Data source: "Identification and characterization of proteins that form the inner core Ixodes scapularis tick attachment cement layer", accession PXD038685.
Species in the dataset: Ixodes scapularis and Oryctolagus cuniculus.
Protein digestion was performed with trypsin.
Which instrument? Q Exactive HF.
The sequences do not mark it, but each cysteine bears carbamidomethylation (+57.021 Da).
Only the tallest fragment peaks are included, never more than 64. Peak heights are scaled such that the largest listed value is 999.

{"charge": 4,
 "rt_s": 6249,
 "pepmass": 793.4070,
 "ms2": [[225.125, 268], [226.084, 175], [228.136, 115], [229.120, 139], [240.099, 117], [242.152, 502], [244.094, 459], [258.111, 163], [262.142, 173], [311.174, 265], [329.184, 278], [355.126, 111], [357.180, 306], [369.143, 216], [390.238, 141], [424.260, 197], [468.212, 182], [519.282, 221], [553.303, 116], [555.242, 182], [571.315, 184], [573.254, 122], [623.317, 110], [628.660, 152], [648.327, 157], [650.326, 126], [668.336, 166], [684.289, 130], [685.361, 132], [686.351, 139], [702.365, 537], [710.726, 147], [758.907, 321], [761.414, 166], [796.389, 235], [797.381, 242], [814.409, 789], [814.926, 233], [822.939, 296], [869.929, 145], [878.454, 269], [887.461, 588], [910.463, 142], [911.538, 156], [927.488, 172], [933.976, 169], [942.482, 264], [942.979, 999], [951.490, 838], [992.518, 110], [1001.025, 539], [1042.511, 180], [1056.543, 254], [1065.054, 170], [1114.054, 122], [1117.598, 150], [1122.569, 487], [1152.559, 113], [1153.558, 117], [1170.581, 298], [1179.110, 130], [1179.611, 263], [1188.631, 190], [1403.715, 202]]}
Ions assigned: 262.142 -> y2; 390.238 -> y3; 519.282 -> y4; 648.327 -> y5; 761.414 -> y6; 1117.598 -> y9; 1188.631 -> y10; 1403.715 -> y12; 702.365 -> y12++; 758.907 -> y13++; 822.939 -> y14++; 887.461 -> y15++; 951.490 -> y16++; 1001.025 -> y17++; 1065.054 -> y18++; 1122.569 -> y19++; 1179.110 -> y20++; 910.463 -> y23+++; 242.152 -> b2; 329.184 -> b3; 571.315 -> b5; 685.361 -> b6; 814.409 -> b7; 927.488 -> b8; 1042.511 -> b9; 1170.581 -> b10; 878.454 -> y15-H2O++; 942.482 -> y16-H2O++; 942.979 -> y16-NH3++; 992.518 -> y17-NH3++; 1056.543 -> y18-NH3++; 1114.054 -> y19-NH3++; 225.125 -> b2-NH3; 311.174 -> b3-H2O; 424.260 -> b4-H2O; 553.303 -> b5-H2O; 668.336 -> b6-NH3; 796.389 -> b7-H2O; 797.381 -> b7-NH3; 1152.559 -> b10-H2O; 1153.558 -> b10-NH3; 226.084 -> internal EN-H2O; 228.136 -> internal QV; 229.120 -> internal LD; 240.099 -> internal QE-H2O; 244.094 -> internal EN; 258.111 -> internal QE; 357.180 -> internal IEN; 1179.611 -> y20++ isotope
Shortlist:
1. IQSIENELDQVQEQLSQANNKLEEKDK: 99%
Modified residues: none
Theoretical neutral mass: 3169.5739 Da
Error: +7.9 ppm
Share of listed intensity explained: 85%
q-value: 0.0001
Source protein: Putative tropomyosin (A0A4D5RAX6)
Precursor neutral mass: 3169.599 Da
Stretches of unproven order: I1-Q2, S16-Q17, N19-K21, D26-K27